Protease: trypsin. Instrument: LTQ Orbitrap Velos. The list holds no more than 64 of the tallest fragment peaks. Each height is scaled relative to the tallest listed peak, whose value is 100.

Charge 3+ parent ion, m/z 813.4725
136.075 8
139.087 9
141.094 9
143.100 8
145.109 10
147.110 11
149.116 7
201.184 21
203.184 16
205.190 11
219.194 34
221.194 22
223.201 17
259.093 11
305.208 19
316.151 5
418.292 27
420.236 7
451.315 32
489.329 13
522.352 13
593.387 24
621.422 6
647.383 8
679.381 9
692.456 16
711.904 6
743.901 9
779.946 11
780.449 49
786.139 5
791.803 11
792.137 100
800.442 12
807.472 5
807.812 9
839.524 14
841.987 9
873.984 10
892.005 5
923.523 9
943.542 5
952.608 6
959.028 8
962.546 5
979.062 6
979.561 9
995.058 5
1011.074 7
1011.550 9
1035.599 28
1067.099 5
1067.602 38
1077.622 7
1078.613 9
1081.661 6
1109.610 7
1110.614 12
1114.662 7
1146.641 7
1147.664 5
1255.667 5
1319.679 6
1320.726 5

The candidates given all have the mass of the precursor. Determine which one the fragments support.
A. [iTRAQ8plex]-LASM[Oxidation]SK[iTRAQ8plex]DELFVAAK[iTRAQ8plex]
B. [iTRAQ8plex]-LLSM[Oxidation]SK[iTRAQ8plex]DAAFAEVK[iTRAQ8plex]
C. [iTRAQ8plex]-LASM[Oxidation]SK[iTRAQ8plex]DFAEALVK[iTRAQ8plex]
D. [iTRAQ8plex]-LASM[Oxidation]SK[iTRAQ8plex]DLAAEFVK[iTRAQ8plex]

Option A: [iTRAQ8plex]-LASM[Oxidation]SK[iTRAQ8plex]DELFVAAK[iTRAQ8plex]. Matched b and y ions: 13 for A, 3 for B, 6 for C and 6 for D.

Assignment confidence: almost certain
Assigned peaks: [(451.315, "y1 +K[iTRAQ8plex]"), (522.352, "y2 +A"), (593.387, "y3 +A"), (692.456, "y4 +V"), (839.524, "y5 +F"), (952.608, "y6 +L"), (418.292, "b1 +[iTRAQ8plex]-L"), (489.329, "b2 +A"), (679.381, "b7 2+"), (743.901, "b8 2+ +E"), (800.442, "b9 2+ +L"), (873.984, "b10 2+ +F"), (959.028, "b12 2+ +VA"), (792.137, "prec-CH4SO 3+"), (807.472, "prec-H2O 3+"), (305.208, "whole tag"), (807.812, "prec-H2O 3+ 13C")]